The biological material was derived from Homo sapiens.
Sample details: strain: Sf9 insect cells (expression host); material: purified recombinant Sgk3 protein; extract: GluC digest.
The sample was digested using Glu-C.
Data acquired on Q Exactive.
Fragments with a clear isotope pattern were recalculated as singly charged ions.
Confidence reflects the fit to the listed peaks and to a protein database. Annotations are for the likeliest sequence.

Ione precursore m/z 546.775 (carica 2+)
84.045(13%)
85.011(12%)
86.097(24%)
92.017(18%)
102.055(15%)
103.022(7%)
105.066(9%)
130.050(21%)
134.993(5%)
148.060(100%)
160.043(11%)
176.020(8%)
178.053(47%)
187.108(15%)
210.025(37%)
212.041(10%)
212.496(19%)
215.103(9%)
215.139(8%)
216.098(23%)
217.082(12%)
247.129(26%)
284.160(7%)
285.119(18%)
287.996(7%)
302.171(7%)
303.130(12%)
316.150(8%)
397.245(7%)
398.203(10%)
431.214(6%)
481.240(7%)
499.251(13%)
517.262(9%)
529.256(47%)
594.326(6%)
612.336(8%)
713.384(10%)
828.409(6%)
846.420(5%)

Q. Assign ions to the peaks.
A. 148.060 -> y1 +E | 247.129 -> y2 +V | 216.098 -> b2 +SQ | 303.130 -> b3 +S | 517.262 -> b5 +LT | 846.420 -> b8 +LTD | 130.050 -> y1-H2O | 285.119 -> b3-H2O | 398.203 -> b4-H2O | 499.251 -> b5-H2O | 612.336 -> b6-H2O | 713.384 -> b7-H2O | 828.409 -> b8-H2O | 187.108 -> int. DV-CO | 215.103 -> int. DV | 215.139 -> int. LT | 217.082 -> int. TD | 284.160 -> int. SLT-H2O | 302.171 -> int. SLT | 316.150 -> int. TDV | 431.214 -> int. TLTD | 84.045 -> imm. E-H2O | 86.097 -> imm. L/I | 102.055 -> imm. E

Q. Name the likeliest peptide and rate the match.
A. SQSLTLTDVE, 99%

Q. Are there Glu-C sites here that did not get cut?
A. Missed cleavages: none.